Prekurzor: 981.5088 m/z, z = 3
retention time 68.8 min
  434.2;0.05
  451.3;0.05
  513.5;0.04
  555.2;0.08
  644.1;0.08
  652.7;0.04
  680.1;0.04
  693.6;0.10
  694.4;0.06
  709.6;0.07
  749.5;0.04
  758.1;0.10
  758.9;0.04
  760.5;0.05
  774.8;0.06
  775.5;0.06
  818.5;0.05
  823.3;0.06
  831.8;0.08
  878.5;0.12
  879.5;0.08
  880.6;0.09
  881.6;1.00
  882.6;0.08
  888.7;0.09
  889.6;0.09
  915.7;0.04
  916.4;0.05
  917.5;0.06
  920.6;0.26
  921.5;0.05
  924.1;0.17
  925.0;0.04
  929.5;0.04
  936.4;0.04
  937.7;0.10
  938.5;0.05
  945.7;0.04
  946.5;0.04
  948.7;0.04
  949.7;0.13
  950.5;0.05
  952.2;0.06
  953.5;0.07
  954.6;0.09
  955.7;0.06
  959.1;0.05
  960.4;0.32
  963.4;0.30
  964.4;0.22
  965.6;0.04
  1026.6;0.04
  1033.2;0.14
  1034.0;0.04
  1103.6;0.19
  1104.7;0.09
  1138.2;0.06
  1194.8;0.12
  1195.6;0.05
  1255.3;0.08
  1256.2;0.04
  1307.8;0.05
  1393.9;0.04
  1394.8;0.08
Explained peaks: y5 555.2 | y8 878.5 | y9 949.7 | y11 1103.6 | y14 1394.8 | y25²⁺ 1255.3 | b1 434.2 | b13²⁺ 818.5 | b15²⁺ 920.6 | b18²⁺ 1033.2 | b20²⁺ 1138.2 | b21²⁺ 1194.8 | b16-H2O²⁺ or b16-NH3²⁺ 960.4 | y8+i 879.5 | y9+i 950.5 | y11+i 1104.7
Peptide matches:
1) (+304.21)-EPGPPGLSHQLMSGM(+15.99)PGAPLLPEGPR: 90%
Mods: a TMTpro tag on the N-terminus and oxidation on M15
Formula: C123[13C]7H209N33[15N]2O38S2
Theoretical neutral mass: 2941.5115 Da
Precursor error: -2.3 ppm
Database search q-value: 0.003
Organism: Homo sapiens
Residues the ladder does not order: P2-M12, G14-M15, P16-G17, P19-L20, P22-R26

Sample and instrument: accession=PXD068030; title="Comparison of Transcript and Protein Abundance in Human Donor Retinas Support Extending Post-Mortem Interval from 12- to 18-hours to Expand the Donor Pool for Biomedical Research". Source species: Homo sapiens. Experimental condition: material: retina (macular punch inferior to fovea); mixed in multiplex: post-mortem interval 12 h and 18 h, 7 donors; fraction: high pH fraction 26% acetonitrile. Cleaved with trypsin. MS instrument: Orbitrap Eclipse | fragmentation: CID. Fragment m/z values are accurate only to about 0.5.